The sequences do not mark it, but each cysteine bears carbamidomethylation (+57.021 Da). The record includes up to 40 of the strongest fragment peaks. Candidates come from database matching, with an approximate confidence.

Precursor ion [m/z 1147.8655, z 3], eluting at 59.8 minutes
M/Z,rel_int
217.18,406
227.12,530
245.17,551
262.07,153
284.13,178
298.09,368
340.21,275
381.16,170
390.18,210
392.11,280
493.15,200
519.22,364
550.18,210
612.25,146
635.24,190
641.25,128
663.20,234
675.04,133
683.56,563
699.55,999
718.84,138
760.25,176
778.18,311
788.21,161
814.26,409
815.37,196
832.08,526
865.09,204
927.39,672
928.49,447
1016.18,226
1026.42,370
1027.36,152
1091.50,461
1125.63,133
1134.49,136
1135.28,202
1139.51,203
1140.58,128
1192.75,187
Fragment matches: 612.25 is y5, 814.26 is y7 +DS, 927.39 is y8 +L, 1026.42 is y9 +V, 1139.51 is y10 +L, 683.56 is y12(2+) +PE, 718.84 is y13(2+) +A, 832.08 is y15(2+) +PE, 1091.50 is y19(2+), 1134.49 is y20(2+) +S, 284.13 is b3 +N(-nh3)GE, 641.25 is b6 +IPF, 788.21 is b7 +F, 1125.63 is y20-H2O(2+), 815.37 is y7 isotope, 928.49 is y8 isotope, 1027.36 is y9 isotope, 1140.58 is y10 isotope
Hits:
1) N(-nh3)GEIPFFTGIDSPYEEPEAPELVLDSGQHDR	moderate, 70%
Observed mass: 3440.575 Da

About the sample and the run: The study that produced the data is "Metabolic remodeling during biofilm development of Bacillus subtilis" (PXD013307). The sample was prepared from Bacillus subtilis subsp. subtilis NCIB 3610 = ATCC 6051 = DSM 10. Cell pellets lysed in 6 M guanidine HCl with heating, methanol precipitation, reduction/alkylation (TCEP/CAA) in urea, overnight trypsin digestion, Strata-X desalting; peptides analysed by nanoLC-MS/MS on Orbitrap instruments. The sample: strain: NCIB 3610; material: pellicle biofilm cells; time: 32 h. Digestion protease: trypsin. Fragmentation: HCD. Fragment m/z values are accurate only to about 0.5.